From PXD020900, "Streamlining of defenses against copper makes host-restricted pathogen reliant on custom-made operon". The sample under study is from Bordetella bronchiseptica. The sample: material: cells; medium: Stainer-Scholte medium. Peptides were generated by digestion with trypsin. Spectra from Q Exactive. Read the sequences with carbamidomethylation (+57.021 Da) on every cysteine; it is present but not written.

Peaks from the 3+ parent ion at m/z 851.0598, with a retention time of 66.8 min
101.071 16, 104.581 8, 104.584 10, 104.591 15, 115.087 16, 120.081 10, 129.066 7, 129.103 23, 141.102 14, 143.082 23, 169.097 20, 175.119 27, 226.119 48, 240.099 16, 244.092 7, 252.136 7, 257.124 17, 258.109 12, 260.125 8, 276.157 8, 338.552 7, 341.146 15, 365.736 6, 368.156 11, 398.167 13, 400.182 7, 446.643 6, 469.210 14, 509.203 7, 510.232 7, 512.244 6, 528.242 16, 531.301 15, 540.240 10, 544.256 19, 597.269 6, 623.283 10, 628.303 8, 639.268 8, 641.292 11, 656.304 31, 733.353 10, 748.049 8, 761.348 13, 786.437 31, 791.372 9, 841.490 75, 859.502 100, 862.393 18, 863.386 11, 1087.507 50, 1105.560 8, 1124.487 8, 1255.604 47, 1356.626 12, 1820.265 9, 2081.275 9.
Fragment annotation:
276.157  y2 +KE
260.125  y4^2+ +EN
761.348  y7 +GGQ
862.393  y8 +T
1087.507  y10 +PQ
544.256  y10^2+
1255.604  y12 +PA
628.303  y12^2+
1356.626  y13 +T
143.082  b2 +AA
400.182  b4 +EQ
528.242  b5 +Q
656.304  b6 +Q
1124.487  b11
510.232  b5-H2O
639.268  b6-NH3
115.087  a2
244.092  internal DGA
341.146  internal PQD
398.167  internal PQDG
469.210  internal QPQD
540.240  internal PQDGAA
101.071  imm. Q
Peptide: AAEQQQPQDGAATPAPQTGGQENKE
Confidence in the match: 0.99
Modifications: none
Molecular formula: C103H163N33O43
Calculated mass: 2550.1583 Da
Bonds covered: 12 of 24
Protein match: Efflux pump membrane transporter (L490_3194, A0ABR4R9F6)
Protein's organism: Bordetella bronchiseptica